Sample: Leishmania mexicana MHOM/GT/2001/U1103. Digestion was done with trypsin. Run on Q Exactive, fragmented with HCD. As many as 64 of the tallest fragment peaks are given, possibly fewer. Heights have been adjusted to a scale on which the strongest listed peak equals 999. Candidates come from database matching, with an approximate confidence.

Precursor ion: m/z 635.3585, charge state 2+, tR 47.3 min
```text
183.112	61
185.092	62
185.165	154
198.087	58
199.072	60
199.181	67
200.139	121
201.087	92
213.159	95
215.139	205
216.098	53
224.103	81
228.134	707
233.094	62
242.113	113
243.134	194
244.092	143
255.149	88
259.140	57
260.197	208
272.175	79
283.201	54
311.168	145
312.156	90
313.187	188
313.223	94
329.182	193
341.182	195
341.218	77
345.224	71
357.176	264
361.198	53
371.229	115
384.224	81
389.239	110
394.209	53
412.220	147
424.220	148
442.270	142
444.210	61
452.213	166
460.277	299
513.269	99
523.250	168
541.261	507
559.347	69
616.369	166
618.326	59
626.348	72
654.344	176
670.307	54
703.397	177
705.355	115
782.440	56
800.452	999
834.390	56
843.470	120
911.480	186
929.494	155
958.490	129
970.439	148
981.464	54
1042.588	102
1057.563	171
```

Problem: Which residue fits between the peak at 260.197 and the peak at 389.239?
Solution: Spacing 129.042 -> glutamate (E), residue mass 129.043.

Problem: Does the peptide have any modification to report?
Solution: No, none.

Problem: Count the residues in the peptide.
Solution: Number of residues: 13.

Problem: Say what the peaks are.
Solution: 185.092 = int. PS, 200.139 = a3, 201.087 = int. AE, 215.139 = int. LE-CO, 224.103 = int. PSG-H2O, 228.134 = b3, 242.113 = int. PSG, 243.134 = int. LE, 260.197 = y2, 313.223 = a4, 341.182 = int. PSGV, 341.218 = b4, 357.176 = int. GVAE, 371.229 = y3-H2O, 389.239 = y3, 412.220 = int. PSGVA, 442.270 = y4-H2O, 460.277 = y4, 541.261 = int. PSGVAE, 559.347 = y5, 616.369 = y6, 626.348 = prec-H2O 2+, 654.344 = b7, 703.397 = y7, 782.440 = y8-H2O, 800.452 = y8, 911.480 = y9-H2O, 929.494 = y9, 1042.588 = y10

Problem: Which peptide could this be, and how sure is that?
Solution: GGILEPSGVAEIK, 99%

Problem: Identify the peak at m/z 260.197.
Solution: For m/z 260.197, the assignment is y2: the last 2 residues (IK), charge 1+.

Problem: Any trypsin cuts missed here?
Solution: Zero.

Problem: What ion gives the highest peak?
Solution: m/z 800.452 is y8: the last 8 residues (PSGVAEIK), charge 1+.